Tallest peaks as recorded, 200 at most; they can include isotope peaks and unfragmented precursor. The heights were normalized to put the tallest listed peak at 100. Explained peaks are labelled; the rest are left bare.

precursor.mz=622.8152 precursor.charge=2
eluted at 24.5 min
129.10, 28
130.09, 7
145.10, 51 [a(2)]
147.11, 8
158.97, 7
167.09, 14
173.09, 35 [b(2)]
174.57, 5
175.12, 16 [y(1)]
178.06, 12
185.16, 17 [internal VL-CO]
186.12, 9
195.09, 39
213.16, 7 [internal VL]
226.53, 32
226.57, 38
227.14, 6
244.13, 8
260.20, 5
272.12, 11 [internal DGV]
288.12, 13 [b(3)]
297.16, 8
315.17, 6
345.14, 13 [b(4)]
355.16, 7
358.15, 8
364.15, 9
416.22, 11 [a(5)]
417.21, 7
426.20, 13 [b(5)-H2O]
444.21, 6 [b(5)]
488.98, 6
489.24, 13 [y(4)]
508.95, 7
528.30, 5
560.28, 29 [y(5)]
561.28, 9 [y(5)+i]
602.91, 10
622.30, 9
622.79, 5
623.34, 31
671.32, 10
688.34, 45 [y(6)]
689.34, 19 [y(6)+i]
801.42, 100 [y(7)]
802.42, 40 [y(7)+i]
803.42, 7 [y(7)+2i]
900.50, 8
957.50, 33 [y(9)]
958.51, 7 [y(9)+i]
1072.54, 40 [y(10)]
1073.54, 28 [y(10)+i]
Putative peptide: TADGVLQANAER
Certainty: confident
Modified residues: none
Molecular formula: C50H85N17O20
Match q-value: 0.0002
Observed mass: 1243.616 Da

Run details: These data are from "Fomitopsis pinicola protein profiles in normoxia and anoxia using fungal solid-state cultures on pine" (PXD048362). Sample species: Fomitopsis pinicola. The enzyme used for digestion was trypsin. Instrument used: Orbitrap Exploris 480.